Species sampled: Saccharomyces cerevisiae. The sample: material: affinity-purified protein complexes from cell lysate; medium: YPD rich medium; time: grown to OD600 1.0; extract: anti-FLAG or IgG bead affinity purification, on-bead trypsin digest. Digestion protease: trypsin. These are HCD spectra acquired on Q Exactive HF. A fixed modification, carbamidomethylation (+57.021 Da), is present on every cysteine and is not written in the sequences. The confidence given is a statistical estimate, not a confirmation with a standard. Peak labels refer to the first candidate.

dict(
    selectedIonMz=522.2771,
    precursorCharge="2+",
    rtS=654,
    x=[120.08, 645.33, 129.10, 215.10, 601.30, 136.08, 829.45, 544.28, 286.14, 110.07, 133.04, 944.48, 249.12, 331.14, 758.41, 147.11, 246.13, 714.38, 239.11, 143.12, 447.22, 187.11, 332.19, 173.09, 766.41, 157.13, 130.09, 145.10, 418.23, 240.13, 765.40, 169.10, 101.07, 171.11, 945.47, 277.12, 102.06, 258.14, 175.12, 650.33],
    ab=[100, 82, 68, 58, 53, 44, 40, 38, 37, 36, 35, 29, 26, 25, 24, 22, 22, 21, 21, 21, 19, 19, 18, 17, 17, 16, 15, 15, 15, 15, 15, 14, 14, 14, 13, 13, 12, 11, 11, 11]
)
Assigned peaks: [(175.12, "y1+"), (645.33, "y6+"), (758.41, "y7+"), (829.45, "y8+"), (944.48, "y9+"), (215.10, "b2+"), (286.14, "b3+"), (187.11, "a2+"), (258.14, "a3+")]
Proposed sequence: VDAITNTGPR, 99%
Modifications: none
Molecular formula: C43H74N14O16
Share of listed intensity explained: 28%
Bonds covered: 5 of 9
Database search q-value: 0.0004
Source protein: Small ribosomal subunit protein uS7 (RPS5, P26783)
Location: 134-143
Organism: Saccharomyces cerevisiae
Peptide ends: one end was not made by the enzyme